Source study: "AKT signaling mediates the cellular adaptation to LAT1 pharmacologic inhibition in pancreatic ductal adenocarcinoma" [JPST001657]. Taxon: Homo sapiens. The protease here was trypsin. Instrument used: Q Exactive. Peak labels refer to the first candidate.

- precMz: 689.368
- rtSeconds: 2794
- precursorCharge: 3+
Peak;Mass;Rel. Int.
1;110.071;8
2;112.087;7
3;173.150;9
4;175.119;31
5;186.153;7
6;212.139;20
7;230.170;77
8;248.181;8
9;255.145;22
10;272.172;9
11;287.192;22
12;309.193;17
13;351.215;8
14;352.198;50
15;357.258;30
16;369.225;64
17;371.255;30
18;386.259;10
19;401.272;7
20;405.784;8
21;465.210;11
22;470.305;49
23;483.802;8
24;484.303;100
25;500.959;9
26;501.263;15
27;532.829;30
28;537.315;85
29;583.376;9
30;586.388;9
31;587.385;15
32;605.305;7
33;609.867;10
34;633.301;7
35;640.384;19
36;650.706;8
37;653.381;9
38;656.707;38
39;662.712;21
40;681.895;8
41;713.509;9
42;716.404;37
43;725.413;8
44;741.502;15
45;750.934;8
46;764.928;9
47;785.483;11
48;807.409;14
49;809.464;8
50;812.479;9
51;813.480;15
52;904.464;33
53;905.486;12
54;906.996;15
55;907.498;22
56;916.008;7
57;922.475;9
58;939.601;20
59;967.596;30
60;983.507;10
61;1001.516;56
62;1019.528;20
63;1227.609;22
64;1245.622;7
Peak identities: y1 +R (175.119), y2 +P (272.172), y3 +P (369.225), y5 +PA (537.315), b1 +(tmt)-G (287.192), b3 +PK(tmt) (741.502), b3(2+) (371.255), b5 +PE (967.596), b5(2+) (484.303), b6(2+) +P (532.829), b8(2+) +PG (609.867), b9(2+) +S (653.381), b10(2+) +G (681.895), y2-NH3 (255.145), y3-H2O (351.215), y3-NH3 (352.198), y9-H3PO4 (807.409), y10-H3PO4 (904.464), y11-H3PO4 (1001.516), y11-H3PO4(2+) (501.263), y13-H3PO4 (1227.609), b11-H3PO4(2+) (716.404), b12-H3PO4(2+) (764.928), a3 (713.509), a5 (939.601), parent-H3PO4(3+) (656.707), imm R-NH3 (112.087), cleaved tag (230.170)
Leading candidate: (tmt)-GPK(tmt)PEPPGSGS(ph)PAPPR
P(correct): 0.99
Other possibilities: n/a
Mods: a TMT 6/10/11-plex tag on the N-terminus, a TMT 6/10/11-plex tag on K3 and phosphorylation on S11
Formula: C83[13C]8H147N22[15N]2O28P
Calculated monoisotopic mass: 2065.0763 Da
Intensity explained: 65%
Cleavages seen: 11 of 15
Source protein: G patch domain-containing protein 8 (GPATCH8, Q9UKJ3)
Location: 730-745
Order taken from the database: P2-K3, P4-E5, P7-G8, P12-A13